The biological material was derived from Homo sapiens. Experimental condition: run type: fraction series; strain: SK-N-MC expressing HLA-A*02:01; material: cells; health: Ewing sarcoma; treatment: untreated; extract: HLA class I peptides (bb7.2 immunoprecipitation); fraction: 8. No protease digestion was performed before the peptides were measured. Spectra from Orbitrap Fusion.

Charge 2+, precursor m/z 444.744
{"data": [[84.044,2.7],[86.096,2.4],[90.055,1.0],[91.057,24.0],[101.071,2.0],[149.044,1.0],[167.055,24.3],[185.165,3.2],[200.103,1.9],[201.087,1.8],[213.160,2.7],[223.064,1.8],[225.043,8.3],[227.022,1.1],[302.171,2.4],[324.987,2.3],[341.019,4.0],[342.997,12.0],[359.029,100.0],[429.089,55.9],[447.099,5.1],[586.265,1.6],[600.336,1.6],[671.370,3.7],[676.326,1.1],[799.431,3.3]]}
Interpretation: VLATSQAQA 90%
Protein match: Acyl-CoA 6-desaturase (FADS2, O95864)
Protein positions: 167-175
Neutral mass: 887.473 Da
Annotated peaks:
y1: 90.055
y7: 676.326
b2: 213.160
b6: 600.336
b7: 671.370
b8: 799.431
y2-H2O: 200.103
y2-NH3: 201.087
a2: 185.165
imm. Q-NH3: 84.044
imm. L/I: 86.096
imm. Q: 101.071